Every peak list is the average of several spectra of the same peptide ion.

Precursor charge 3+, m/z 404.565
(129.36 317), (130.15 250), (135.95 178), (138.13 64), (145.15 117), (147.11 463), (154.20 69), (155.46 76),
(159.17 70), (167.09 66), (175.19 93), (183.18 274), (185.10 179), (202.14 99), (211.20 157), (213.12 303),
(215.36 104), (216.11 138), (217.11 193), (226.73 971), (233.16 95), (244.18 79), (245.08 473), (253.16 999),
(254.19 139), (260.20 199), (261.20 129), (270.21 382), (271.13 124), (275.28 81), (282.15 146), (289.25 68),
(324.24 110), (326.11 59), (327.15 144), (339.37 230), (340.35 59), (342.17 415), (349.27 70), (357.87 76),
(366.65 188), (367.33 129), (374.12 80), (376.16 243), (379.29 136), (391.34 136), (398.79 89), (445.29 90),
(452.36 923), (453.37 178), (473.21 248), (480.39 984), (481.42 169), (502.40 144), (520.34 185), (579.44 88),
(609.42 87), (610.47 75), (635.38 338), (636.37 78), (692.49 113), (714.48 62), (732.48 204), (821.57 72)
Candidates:
1. LRPLPDEMIK (very strong, 99%)
PTMs: none; Monoisotopic mass: 1210.6744 Da; Share of listed intensity explained: 40%; Cleavages seen: 8 of 9
Assignments: b2++ (135.95); y1+ (147.11); y2+ (260.20); b2+ (270.21); b5++ (289.25); a3+ (339.37); b3-H2O+ (349.27); y6-H2O++ (357.87); y6++ (366.65); b3+ (367.33); y3+ (391.34); p-H2O+++ (398.79); a4+ (452.36); b4+ (480.39); b4+ M+1 (481.42); y4+ (520.34); y5+ (635.38); y5+ M+1 (636.37); b6+ (692.49); y6-H2O+ (714.48); y6+ (732.48); b7+ (821.57)

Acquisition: The material is from Zea mays. Note that fragmentation was by HCD. The fragment scans are low resolution (about ±0.5 m/z).